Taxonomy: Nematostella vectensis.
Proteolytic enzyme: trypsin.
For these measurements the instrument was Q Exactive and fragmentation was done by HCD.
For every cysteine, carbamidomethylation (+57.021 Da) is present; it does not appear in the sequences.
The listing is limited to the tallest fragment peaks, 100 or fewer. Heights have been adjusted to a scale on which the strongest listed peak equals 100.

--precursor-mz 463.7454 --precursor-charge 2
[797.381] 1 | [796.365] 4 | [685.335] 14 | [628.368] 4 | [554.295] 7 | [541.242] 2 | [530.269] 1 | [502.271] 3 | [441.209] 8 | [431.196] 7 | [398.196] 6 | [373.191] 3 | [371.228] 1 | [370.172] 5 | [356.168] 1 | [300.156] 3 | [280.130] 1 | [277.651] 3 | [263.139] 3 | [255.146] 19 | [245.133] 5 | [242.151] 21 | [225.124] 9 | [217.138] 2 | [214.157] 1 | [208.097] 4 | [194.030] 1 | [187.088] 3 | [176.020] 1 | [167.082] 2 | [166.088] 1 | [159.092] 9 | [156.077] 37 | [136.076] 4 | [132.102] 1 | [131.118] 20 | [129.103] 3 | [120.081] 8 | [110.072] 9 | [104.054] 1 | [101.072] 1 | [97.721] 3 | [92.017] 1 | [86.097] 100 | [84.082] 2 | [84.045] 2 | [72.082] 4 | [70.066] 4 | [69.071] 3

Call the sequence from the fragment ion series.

The precursor has m/z 463.7454 and charge 2+, which gives a neutral mass of 925.476 Da.

y ladder from the C-terminus, baseline water + proton = 19.018:
y1 156.077: +137.059 = H
y2 255.146: +99.069 = V
y3 370.172: +115.026 = D
y4 441.209: +71.037 = A
y5 554.295: +113.086 = L/I
y6 685.335: +131.040 = M
Gap from the last y ion to MH+: 241.15 = a gap that fits L/I + Q (order open)

b ions: N-terminus first, starting mass one proton (1.007):
b2 242.151: +241.144 = a gap that fits L/I + Q (order open)
b3 373.191: +131.040 = M

From these steps alone: <gap 241.144>MLADVH. L is written for L/I.

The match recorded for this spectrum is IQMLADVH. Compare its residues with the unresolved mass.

241.144: IQ, 241.143 by calculation
Its calculated mass is 925.469 Da, and the precursor gives 925.476.

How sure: confident
Peak labels: 156.077 = y(1) +H, 255.146 = y(2) +V, 370.172 = y(3) +D, 441.209 = y(4) +A, 554.295 = y(5) +L, 277.651 = y(5)++, 685.335 = y(6) +M, 242.151 = b(2) +IQ, 373.191 = b(3) +M, 796.365 = y(7)-NH3, 398.196 = y(7)-H2O++, 225.124 = b(2)-NH3, 356.168 = b(3)-NH3, 214.157 = a(2), 217.138 = ML-CO internal, 245.133 = ML internal, 300.156 = LAD internal, 431.196 = MLAD internal, 72.082 = imm V, 84.045 = imm Q-NH3, 86.097 = imm L/I, 101.072 = imm Q, 104.054 = imm M, 110.072 = imm H